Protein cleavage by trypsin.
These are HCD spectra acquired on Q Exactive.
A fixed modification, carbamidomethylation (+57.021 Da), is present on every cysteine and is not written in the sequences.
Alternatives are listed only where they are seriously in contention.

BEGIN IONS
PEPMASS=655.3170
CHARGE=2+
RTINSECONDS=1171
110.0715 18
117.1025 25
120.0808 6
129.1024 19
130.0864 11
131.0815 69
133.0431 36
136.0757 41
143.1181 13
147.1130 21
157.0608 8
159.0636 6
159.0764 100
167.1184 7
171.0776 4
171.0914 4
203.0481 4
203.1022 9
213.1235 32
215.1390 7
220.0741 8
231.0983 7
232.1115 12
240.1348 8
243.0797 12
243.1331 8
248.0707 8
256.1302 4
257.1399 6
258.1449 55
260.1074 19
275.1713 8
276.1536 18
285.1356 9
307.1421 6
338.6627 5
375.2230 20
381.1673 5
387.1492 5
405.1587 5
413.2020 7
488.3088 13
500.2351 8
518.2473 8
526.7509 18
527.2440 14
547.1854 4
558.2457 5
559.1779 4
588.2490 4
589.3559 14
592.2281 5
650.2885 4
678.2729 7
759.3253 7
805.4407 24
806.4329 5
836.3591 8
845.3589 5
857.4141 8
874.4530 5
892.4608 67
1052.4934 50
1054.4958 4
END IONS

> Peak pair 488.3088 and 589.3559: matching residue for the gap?
Gap: 101.0471 | Match: threonine (T) | Residue mass: 101.0477

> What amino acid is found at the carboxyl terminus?
Lysine (K).

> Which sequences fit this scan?
SAVCSSETLVEK (confidence 99%)

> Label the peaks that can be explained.
y1-H2O	129.1024
y1-NH3	130.0864
a2	131.0815
immonium C(cam)	133.0431
y1	147.1130
b2	159.0764
internal ET-CO	203.1022
internal TL	215.1390
internal CS-CO	220.0741
internal ET	231.0983
internal VC-CO	232.1115
b3-H2O	240.1348
internal CS	248.0707
b3	258.1449
internal VC	260.1074
y2	276.1536
y3	375.2230
internal SSET	405.1587
y4	488.3088
y9 2+	526.7509
y5	589.3559
y8-H2O	874.4530
y8	892.4608
y9	1052.4934

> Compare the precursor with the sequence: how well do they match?
A theoretical m/z of 655.3188 puts the error at -2.8 ppm.

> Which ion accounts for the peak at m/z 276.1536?
m/z 276.1536: y2, the last 2 residues (EK), charge 1+.